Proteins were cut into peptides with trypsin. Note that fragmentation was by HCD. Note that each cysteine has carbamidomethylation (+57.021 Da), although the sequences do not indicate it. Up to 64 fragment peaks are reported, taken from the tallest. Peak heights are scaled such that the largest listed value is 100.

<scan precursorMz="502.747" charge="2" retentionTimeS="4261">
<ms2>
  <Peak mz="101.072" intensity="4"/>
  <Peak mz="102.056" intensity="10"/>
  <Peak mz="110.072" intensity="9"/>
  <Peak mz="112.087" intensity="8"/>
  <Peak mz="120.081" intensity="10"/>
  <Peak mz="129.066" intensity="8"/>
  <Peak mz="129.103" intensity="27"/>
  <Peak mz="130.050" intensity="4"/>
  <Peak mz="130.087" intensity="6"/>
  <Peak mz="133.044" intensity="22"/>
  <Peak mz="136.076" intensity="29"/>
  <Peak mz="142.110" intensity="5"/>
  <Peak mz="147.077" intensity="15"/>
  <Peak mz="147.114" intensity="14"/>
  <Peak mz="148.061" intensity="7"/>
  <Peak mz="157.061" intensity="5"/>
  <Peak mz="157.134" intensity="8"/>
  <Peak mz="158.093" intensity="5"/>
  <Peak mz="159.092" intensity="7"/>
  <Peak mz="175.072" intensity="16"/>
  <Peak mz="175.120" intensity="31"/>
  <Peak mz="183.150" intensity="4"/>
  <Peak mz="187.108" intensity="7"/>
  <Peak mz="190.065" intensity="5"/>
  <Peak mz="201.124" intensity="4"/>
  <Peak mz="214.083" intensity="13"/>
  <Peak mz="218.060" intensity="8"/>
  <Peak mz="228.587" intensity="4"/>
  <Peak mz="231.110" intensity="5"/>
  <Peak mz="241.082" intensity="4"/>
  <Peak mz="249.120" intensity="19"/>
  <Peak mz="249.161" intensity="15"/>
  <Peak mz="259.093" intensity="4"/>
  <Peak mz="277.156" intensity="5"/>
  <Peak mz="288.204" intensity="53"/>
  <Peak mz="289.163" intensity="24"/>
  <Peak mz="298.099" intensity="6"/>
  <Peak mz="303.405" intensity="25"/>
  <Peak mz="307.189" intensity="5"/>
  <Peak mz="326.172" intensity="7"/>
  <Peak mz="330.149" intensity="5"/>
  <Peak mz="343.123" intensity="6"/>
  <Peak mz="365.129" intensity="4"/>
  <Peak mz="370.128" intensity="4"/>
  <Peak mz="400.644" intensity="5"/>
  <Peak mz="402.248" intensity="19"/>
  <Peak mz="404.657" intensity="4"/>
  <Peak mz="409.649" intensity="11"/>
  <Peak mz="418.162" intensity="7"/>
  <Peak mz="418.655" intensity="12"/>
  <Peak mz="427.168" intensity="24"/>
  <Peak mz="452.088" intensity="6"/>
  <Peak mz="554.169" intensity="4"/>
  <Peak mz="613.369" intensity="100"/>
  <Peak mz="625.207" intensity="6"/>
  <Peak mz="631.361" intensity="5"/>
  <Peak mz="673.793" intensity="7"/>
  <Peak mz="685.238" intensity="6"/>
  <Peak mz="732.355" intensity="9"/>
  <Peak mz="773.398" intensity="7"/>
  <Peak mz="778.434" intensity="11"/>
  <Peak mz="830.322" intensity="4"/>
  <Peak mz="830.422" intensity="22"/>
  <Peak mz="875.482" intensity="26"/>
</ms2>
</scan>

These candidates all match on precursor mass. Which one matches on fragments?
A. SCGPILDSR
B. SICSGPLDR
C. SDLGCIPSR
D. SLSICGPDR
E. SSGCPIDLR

E: SSGCPIDLR. Totals of matched b and y ions: 1 for A, 2 for B, 1 for C, 2 for D and 7 for E.

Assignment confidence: 0.99
Fragment annotation: imm R-NH3 = 112.087; imm C(cam) = 133.044; a2 = 147.077; b2-H2O = 157.061; y1-NH3 = 158.093; b2 = 175.072; y1 = 175.120; b3-H2O = 214.083; y2 = 288.204; y5^2 = 307.189; internal PID = 326.172; y5 = 613.369; y6 = 773.398; y7 = 830.422